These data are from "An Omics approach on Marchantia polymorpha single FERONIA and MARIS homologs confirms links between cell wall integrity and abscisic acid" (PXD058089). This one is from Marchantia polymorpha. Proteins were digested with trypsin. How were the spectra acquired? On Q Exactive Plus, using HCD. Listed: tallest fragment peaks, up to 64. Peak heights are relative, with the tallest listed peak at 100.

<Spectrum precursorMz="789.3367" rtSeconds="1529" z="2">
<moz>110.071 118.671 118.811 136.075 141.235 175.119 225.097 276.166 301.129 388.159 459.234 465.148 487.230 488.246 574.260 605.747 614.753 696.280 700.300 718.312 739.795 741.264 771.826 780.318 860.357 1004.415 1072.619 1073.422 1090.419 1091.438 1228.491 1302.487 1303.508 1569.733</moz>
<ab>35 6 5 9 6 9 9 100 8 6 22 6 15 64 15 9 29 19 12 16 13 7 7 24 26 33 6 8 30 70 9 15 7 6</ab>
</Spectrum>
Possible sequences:
1) VSYHSGSPC[Carbamidomethyl]DPDTR - 0.99
Elemental formula: C64H96N20O25S
Explained intensity: 92%
Bond coverage: 9 of 13
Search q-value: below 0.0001
Measured neutral mass: 1576.659 Da
Matched peaks:
- 175.12: y1
- 276.17: y2
- 488.25: y4
- 860.36: y7
- 1004.42: y9
- 1091.44: y10
- 1228.49: y11
- 614.75: y11^2+
- 696.28: y12^2+
- 739.80: y13^2+
- 487.23: b4
- 574.26: b5
- 718.31: b7
- 1090.42: b10
- 1302.49: b12
- 1073.42: y10-H2O
- 605.75: y11-H2O^2+
- 700.30: b7-H2O
- 459.23: a4
- 780.32: p-H2O^2+
- 225.10: internal HS
- 301.13: internal YH
- 388.16: internal SYH
- 110.07: Imm-H
- 136.08: Imm-Y